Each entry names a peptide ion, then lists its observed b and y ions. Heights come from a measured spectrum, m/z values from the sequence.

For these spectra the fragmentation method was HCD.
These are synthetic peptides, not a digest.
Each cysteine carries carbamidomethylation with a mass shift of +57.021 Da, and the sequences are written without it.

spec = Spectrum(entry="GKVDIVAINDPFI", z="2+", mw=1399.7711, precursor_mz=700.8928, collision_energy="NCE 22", mass=[132.102, 186.124, 279.170, 285.192, 376.223, 400.219, 491.250, 513.303, 561.811, 605.293, 612.372, 635.346, 683.409, 718.377, 789.414, 796.493, 888.483, 910.536, 1025.563], abundance=[21.0, 7.0, 13.0, 7.0, 100.0, 13.0, 18.0, 49.0, 11.0, 33.0, 59.0, 6.0, 47.0, 16.0, 38.0, 44.0, 6.0, 7.0, 28.0], annotation=["y1", "b2", "y2", "b3", "y3", "b4", "y4", "b5", "b11++", "y5", "b6", "b12++", "b7", "y6", "y7", "b8", "y8", "b9", "b10"])

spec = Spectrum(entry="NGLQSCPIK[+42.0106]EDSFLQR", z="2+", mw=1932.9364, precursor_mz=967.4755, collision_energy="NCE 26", mass=[172.072, 175.119, 285.156, 303.178, 413.214, 416.262, 500.246, 563.330, 637.841, 650.362, 660.277, 717.856, 765.389, 816.390, 825.401, 870.414, 894.432, 1064.537, 1177.621, 1274.674, 1434.705, 1521.737, 1649.795], abundance=[8.0, 8.0, 22.0, 8.0, 8.0, 4.0, 4.0, 3.0, 7.0, 12.0, 9.0, 3.0, 12.0, 10.0, 10.0, 2.0, 20.0, 24.0, 3.0, 100.0, 22.0, 32.0, 9.0], annotation=["b2", "y1", "b3", "y2", "b4", "y3", "b5", "y4", "y10++", "y5", "b6", "y11++", "y6", "b14++", "y13++", "b8", "y7", "y8", "y9", "y10", "y11", "y12", "y13"])

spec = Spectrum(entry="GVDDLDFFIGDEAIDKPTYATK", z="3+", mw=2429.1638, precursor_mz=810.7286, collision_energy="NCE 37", mass=[147.113, 157.097, 248.160, 272.124, 319.198, 387.151, 482.261, 500.235, 583.309, 676.341, 680.361, 704.851, 761.393, 808.456, 834.928, 908.462, 923.483, 1036.567, 1107.604, 1236.647, 1351.674, 1408.695, 1521.780], abundance=[29.0, 64.0, 28.0, 30.0, 20.0, 20.0, 13.0, 6.0, 10.0, 7.0, 100.0, 14.0, 12.0, 42.0, 4.0, 8.0, 35.0, 18.0, 15.0, 9.0, 5.0, 32.0, 7.0], annotation=["y1", "b2", "y2", "b3", "y3", "b4", "y4", "b5", "y5", "y12++", "y6", "y13++", "y14++", "y7", "y15++", "y16++", "y8", "y9", "y10", "y11", "y12", "y13", "y14"])

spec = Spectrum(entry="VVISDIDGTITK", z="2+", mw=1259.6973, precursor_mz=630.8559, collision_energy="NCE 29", mass=[147.113, 199.144, 248.160, 312.228, 361.245, 399.260, 462.292, 514.287, 519.314, 531.787, 634.341, 747.425, 862.452, 949.484, 1062.568, 1161.636], abundance=[3.0, 79.0, 5.0, 8.0, 4.0, 3.0, 2.0, 4.0, 17.0, 10.0, 18.0, 17.0, 28.0, 93.0, 100.0, 6.0], annotation=["y1", "b2", "y2", "b3", "y3", "b4", "y4", "b5", "y5", "y10++", "y6", "y7", "y8", "y9", "y10", "y11"])

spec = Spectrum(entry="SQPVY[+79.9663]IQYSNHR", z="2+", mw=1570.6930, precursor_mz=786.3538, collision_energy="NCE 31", mass=[175.119, 216.098, 312.178, 313.151, 426.221, 513.253, 580.748, 630.282, 676.316, 678.808, 804.375, 917.459, 1160.488, 1259.557, 1356.610], abundance=[9.0, 17.0, 3.0, 2.0, 3.0, 11.0, 8.0, 6.0, 14.0, 100.0, 16.0, 16.0, 19.0, 6.0, 24.0], annotation=["y1", "b2", "y2", "b3", "y3", "y4", "y8++", "y9++", "y5", "y10++", "y6", "y7", "y8", "y9", "y10"])

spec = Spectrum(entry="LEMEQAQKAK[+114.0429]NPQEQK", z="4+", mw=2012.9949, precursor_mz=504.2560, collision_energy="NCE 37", mass=[147.113, 243.134, 275.171, 315.166, 372.188, 374.174, 404.214, 493.257, 503.217, 515.255, 532.273, 592.823, 629.325, 692.371, 743.368, 756.400, 820.921, 985.506, 1056.543, 1184.638], abundance=[24.0, 59.0, 23.0, 35.0, 7.0, 5.0, 22.0, 8.0, 5.0, 18.0, 13.0, 15.0, 100.0, 18.0, 33.0, 10.0, 12.0, 12.0, 18.0, 11.0], annotation=["y1", "b2", "y2", "y5++", "y6++", "b3", "y3", "y7++", "b4", "b9++", "y4", "y9++", "y5", "y11++", "y6", "y12++", "y13++", "y7", "y8", "y9"])

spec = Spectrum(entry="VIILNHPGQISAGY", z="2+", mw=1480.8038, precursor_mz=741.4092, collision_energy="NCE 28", mass=[182.081, 213.160, 239.103, 310.140, 326.244, 397.172, 439.328, 486.785, 510.256, 543.327, 553.371, 586.843, 622.362, 635.333, 650.872, 690.430, 792.389, 844.504, 929.448, 972.562, 1043.490, 1085.647, 1156.575, 1172.679, 1243.716, 1269.659, 1300.737, 1382.743], abundance=[49.0, 100.0, 86.0, 22.0, 38.0, 19.0, 6.0, 9.0, 5.0, 6.0, 3.0, 6.0, 3.0, 5.0, 3.0, 17.0, 17.0, 2.0, 5.0, 22.0, 14.0, 26.0, 21.0, 16.0, 11.0, 29.0, 8.0, 1.0], annotation=["y1", "b2", "y2", "y3", "b3", "y4", "b4", "b9++", "y5", "b10++", "b5", "b11++", "b12++", "y12++", "b13++", "b6", "y8", "b8", "y9", "b9", "y10", "b10", "y11", "b11", "b12", "y12", "b13", "y13"])

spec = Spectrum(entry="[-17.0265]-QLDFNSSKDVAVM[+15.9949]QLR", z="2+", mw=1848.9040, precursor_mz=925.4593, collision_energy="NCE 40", mass=[175.119, 225.123, 288.203, 340.150, 416.262, 487.219, 538.300, 563.297, 601.262, 625.332, 662.365, 688.294, 733.403, 832.471, 947.498, 1018.448, 1075.593, 1117.516, 1162.625, 1249.657], abundance=[86.0, 60.0, 22.0, 100.0, 40.0, 27.0, 4.0, 20.0, 10.0, 3.0, 12.0, 19.0, 27.0, 19.0, 22.0, 28.0, 7.0, 6.0, 7.0, 6.0], annotation=["y1", "b2", "y2", "b3", "y3", "b4", "y9++", "y4", "b5", "y11++", "y5", "b6", "y6", "y7", "y8", "b9", "y9", "b10", "y10", "y11"])

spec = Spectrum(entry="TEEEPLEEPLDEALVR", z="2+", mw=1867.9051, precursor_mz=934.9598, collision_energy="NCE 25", mass=[175.119, 231.098, 274.187, 360.140, 387.271, 458.309, 489.183, 586.235, 587.351, 690.872, 699.320, 702.378, 755.393, 815.462, 819.915, 828.362, 912.515, 957.405, 1041.557, 1170.600, 1283.684, 1380.737, 1509.780, 1638.822], abundance=[6.0, 25.0, 4.0, 23.0, 3.0, 4.0, 36.0, 3.0, 7.0, 100.0, 9.0, 4.0, 9.0, 2.0, 5.0, 15.0, 71.0, 18.0, 37.0, 23.0, 7.0, 81.0, 5.0, 3.0], annotation=["y1", "b2", "y2", "b3", "y3", "y4", "b4", "b5", "y5", "y12++", "b6", "y6", "y13++", "y7", "y14++", "b7", "y8", "b8", "y9", "y10", "y11", "y12", "y13", "y14"])

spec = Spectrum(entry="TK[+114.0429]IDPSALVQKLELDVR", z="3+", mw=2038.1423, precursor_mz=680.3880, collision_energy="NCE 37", mass=[175.119, 274.187, 344.193, 389.214, 414.217, 436.764, 457.277, 502.298, 550.327, 572.304, 584.322, 606.869, 631.341, 642.388, 685.904, 734.430, 744.425, 756.389, 791.944, 827.426, 848.486, 872.520, 940.510, 1000.579, 1039.578, 1099.647, 1212.731, 1283.768, 1370.800, 1467.853], abundance=[12.0, 100.0, 14.0, 4.0, 1.0, 2.0, 10.0, 8.0, 1.0, 6.0, 1.0, 2.0, 15.0, 3.0, 2.0, 27.0, 29.0, 2.0, 7.0, 13.0, 4.0, 21.0, 6.0, 25.0, 2.0, 16.0, 6.0, 2.0, 2.0, 2.0], annotation=["y1", "y2", "b2", "y3", "b7++", "y7++", "b3", "y4", "y9++", "b4", "b10++", "y10++", "y5", "y11++", "y12++", "y13++", "y6", "b6", "y14++", "b7", "y15++", "y7", "b8", "y8", "b9", "y9", "y10", "y11", "y12", "y13"])

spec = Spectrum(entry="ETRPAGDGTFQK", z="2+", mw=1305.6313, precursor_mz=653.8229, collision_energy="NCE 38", mass=[147.113, 275.171, 387.199, 580.309, 612.310, 727.337, 784.358, 885.406, 1032.474, 1160.533], abundance=[35.0, 7.0, 38.0, 14.0, 10.0, 100.0, 33.0, 67.0, 39.0, 10.0], annotation=["y1", "y2", "b3", "y5", "b6", "b7", "b8", "b9", "b10", "b11"])

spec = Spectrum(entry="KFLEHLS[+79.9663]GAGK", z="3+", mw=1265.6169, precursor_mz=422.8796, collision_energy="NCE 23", mass=[147.113, 204.134, 275.171, 276.171, 306.641, 328.182, 332.193, 375.171, 384.724, 389.255, 439.692, 496.234, 496.734, 499.191, 518.297, 532.252, 560.763, 569.768, 612.275, 655.356, 749.334, 878.377], abundance=[11.0, 9.0, 1.0, 4.0, 10.0, 17.0, 14.0, 11.0, 5.0, 2.0, 6.0, 36.0, 19.0, 14.0, 6.0, 6.0, 10.0, 100.0, 5.0, 18.0, 4.0, 4.0], annotation=["y1", "y2", "y3", "b2", "y6++", "b5++", "y4", "y7++", "b6++", "b3", "y8++", "y9++", "b8++", "y5", "b4", "b9++", "b10++", "y10++", "y6", "b5", "y7", "y8"])